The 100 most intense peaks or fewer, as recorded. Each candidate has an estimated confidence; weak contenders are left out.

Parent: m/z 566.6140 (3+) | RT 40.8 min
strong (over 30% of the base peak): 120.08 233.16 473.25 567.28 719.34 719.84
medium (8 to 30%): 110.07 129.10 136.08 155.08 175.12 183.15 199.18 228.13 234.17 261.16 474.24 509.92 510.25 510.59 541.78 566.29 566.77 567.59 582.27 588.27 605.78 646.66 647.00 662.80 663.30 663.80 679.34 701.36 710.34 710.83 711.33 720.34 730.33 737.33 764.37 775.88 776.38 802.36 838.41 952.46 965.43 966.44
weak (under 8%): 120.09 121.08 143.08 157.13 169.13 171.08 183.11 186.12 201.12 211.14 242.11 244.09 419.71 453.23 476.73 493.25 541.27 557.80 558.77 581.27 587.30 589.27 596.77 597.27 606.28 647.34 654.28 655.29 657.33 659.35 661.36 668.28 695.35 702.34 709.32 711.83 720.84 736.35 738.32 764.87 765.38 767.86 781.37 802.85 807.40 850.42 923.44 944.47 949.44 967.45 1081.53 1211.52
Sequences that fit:
#1 FILNEENHLDPNSR	high
Calculated monoisotopic mass: 1696.8169 Da
Precursor error: +1.9 ppm
Explained intensity: 53%
Cleavages seen: 10 of 13
From protein: ADAM metallopeptidase with thrombospondin type 1 motif, 2 (Adamts2, D3ZTE7)
Position in protein: 775-788
Assignments: 175.12 [y1], 473.25 [y4], 588.27 [y5], 701.36 [y6], 838.41 [y7], 419.71 [y7²⁺], 952.46 [y8], 476.73 [y8²⁺], 605.78 [y10²⁺], 662.80 [y11²⁺], 719.34 [y12²⁺], 775.88 [y13²⁺], 261.16 [b2], 596.77 [y10-H2O²⁺], 654.28 [y11-NH3²⁺], 710.83 [y12-NH3²⁺], 233.16 [a2], 228.13 [internal LN], 244.09 [internal NE], 110.07 [imm. H], 120.08 [imm. F], 121.08 [imm. F isotope], 234.17 [a2 isotope], 589.27 [y5 isotope], 597.27 [y10-H2O²⁺ isotope], 606.28 [y10²⁺ isotope], 663.30 [y11²⁺ isotope], 663.80 [y11²⁺ 2nd isotope], 711.33 [y12-NH3²⁺ isotope], 711.83 [y12-NH3²⁺ 2nd isotope], 719.84 [y12²⁺ isotope], 720.34 [y12²⁺ 2nd isotope], 720.84 [y12²⁺ 3rd isotope], 776.38 [y13²⁺ isotope]

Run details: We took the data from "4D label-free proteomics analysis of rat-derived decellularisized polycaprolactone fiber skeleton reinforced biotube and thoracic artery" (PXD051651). Source organism: Rattus norvegicus. The study profiles the proteins in two decellularized rat-derived scaffolds to judge their capacity to induce vascular regeneration as vascular grafts. It compares a decellularized polycaprolactone fiber skeleton reinforced biotube with decellularized thoracic artery using label-free proteomics. Conditions of this sample: material: decellularized polycaprolactone fiber reinforced biotube. Digestion was done with trypsin. Mass spectrometer Orbitrap Fusion, fragmentation HCD.